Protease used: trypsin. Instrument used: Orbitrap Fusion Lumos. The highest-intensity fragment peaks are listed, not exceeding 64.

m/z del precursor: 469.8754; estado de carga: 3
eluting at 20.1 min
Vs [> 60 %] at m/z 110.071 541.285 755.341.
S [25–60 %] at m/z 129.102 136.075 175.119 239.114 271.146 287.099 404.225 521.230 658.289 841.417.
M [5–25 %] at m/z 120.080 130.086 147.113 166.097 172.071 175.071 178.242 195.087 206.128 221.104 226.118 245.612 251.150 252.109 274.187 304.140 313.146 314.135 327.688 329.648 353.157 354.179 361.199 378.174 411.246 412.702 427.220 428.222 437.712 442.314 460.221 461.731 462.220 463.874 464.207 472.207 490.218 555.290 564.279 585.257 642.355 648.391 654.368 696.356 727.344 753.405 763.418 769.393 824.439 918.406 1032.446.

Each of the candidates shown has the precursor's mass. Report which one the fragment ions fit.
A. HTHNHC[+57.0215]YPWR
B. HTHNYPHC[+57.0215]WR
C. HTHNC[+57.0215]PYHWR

Select B (HTHNYPHC[+57.0215]WR).

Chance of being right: 99%
Fragment assignments:
110.071  imm. H
136.075  imm. Y
175.119  y1
221.104  b2-18
239.114  b2
245.612  b4^2
252.109  HN internal
329.648  y4^2
353.157  THN internal
361.199  y2
378.174  y5^2
462.220  a4
463.874  precursor-18^3
464.207  precursor-18^3 13C
472.207  b4-18
490.218  b4
521.230  y3
585.257  y8^2
658.289  y4
755.341  y5
918.406  y6
1032.446  y7